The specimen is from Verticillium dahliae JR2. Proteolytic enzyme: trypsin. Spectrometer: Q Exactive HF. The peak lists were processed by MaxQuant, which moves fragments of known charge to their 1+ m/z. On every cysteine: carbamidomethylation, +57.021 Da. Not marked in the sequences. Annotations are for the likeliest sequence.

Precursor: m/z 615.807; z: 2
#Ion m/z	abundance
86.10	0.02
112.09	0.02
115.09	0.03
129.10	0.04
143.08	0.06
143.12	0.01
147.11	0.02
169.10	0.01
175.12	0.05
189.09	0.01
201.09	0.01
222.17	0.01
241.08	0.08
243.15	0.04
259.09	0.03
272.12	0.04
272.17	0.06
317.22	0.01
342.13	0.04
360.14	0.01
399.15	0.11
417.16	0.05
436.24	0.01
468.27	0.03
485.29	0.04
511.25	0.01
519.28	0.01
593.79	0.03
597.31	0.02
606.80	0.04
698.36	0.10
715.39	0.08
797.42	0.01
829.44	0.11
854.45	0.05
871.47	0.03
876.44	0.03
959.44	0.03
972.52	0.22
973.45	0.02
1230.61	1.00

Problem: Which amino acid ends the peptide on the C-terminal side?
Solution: Arginine (R)

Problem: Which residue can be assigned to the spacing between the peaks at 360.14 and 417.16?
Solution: The gap amounts to 57.02; the matching residue is glycine (G) at residue mass 57.02.

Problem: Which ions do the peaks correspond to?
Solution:
175.12: y1 +R
272.17: y2 +P
485.29: y4 +GR
715.39: y6 +TE
871.47: y8 +GV
436.24: y8²⁺
972.52: y9 +T
259.09: b2 +[Acetyl]-TD
360.14: b3 +T
417.16: b4 +G
959.44: b9
468.27: y4-NH3
597.31: y5-NH3
698.36: y6-NH3
797.42: y7-NH3
854.45: y8-NH3
241.08: b2-H2O
342.13: b3-H2O
399.15: b4-H2O
606.80: parent-H2O²⁺
1230.61: parent
112.09: Imm-R-NH3

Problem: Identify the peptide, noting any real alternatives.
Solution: [Acetyl]-TDTGVTEGRPR
ID confidence: 0.99

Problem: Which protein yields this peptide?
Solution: Riboflavin kinase (BJF96_g2902, A0A366P7M9), residues 2 to 12.